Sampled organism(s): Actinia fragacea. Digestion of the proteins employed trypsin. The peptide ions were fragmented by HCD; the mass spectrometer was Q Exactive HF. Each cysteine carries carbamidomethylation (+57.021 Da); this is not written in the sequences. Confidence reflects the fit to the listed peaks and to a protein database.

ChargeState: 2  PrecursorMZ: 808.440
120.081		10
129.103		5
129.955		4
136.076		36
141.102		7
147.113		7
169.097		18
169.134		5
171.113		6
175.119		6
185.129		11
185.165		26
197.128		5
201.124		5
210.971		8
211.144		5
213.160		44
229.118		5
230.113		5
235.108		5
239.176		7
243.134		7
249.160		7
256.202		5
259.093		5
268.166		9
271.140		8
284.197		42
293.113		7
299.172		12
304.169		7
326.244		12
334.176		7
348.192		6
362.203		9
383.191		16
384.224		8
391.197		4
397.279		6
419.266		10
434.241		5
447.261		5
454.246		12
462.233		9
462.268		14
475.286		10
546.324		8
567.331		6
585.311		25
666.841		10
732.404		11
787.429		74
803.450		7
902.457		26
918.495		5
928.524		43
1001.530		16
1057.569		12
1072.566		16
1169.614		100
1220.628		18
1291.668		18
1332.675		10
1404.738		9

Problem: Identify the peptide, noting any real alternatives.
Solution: LGIYPAVDPLDSISR
Posterior probability: 0.99

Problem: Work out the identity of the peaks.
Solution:
* 175.119 = y1
* 462.268 = y4
* 787.429 = y7
* 902.457 = y8
* 1001.530 = y9
* 1072.566 = y10
* 1169.614 = y11
* 585.311 = y11²⁺
* 1332.675 = y12
* 666.841 = y12²⁺
* 171.113 = b2
* 284.197 = b3
* 447.261 = b4
* 256.202 = a3
* 419.266 = a4
* 141.102 = internal PA-CO
* 169.097 = internal PA
* 201.124 = internal SI
* 211.144 = internal PL
* 229.118 = internal LD
* 268.166 = internal PAV
* 334.176 = internal GIY
* 383.191 = internal PAVD
* 136.076 = Y immonium